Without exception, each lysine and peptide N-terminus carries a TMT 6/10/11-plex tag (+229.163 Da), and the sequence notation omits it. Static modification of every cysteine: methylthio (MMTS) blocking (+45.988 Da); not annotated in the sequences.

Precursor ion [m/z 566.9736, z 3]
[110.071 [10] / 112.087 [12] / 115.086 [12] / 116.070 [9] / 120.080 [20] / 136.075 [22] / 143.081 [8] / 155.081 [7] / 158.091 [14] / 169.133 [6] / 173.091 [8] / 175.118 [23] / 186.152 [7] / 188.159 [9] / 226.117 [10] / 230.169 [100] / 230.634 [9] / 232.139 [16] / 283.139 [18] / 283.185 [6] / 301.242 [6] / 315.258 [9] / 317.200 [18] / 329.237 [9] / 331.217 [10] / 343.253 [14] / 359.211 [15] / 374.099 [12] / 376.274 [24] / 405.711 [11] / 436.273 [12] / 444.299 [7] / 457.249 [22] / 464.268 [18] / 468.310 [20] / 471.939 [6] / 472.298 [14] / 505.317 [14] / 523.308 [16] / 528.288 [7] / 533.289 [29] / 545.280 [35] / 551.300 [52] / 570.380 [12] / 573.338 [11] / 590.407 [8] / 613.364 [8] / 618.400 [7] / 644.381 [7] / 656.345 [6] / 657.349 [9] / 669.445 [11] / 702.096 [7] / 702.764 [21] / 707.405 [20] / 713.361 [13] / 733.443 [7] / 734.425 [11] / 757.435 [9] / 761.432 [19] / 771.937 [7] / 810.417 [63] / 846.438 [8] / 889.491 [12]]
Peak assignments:
175.118 → y1 +R
232.139 → y2 +G
457.249 → y4 +PQ
528.288 → y5 +A
656.345 → y6 +Q
713.361 → y7 +G
810.417 → y8 +P
405.711 → y8++
317.200 → b1 +S
464.268 → b2 +F
551.300 → b3 +S
761.432 → b5 +PL
889.491 → b6 +Q
158.091 → y1-NH3
533.289 → b3-H2O
436.273 → a2
523.308 → a3
733.443 → a5
283.139 → QPG internal
112.087 → immonium R-NH3
120.080 → immonium F
230.169 → cleaved tag
Candidate peptides:
1) SFSPLQPGQAPQGR (0.99)
Modifications: only the fixed ones
Molecular formula: C72[13C]4H120N21[15N]O22
Calculated mass: 1697.9052 Da
Precursor error: -3.7 ppm
Share of listed intensity explained: 52%
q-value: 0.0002
Neutral mass: 1697.899 Da
Residues the ladder does not order: P4-L5, P11-Q12

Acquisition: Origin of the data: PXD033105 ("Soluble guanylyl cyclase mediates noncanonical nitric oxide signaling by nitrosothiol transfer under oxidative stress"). Organisms in this study: Mus musculus and Rattus norvegicus. The study asks how soluble guanylyl cyclase (GC1) alpha subunit transfers nitrosothiols to other proteins (transnitrosation) under oxidative stress, including to oxidized thioredoxin 1 and RhoA. Cysteine S-nitrosation targets were identified by TMT-labelled quantitative proteomics with biotin-switch enrichment of modified peptides. The digest was prepared with trypsin. MS instrument: Q Exactive HF.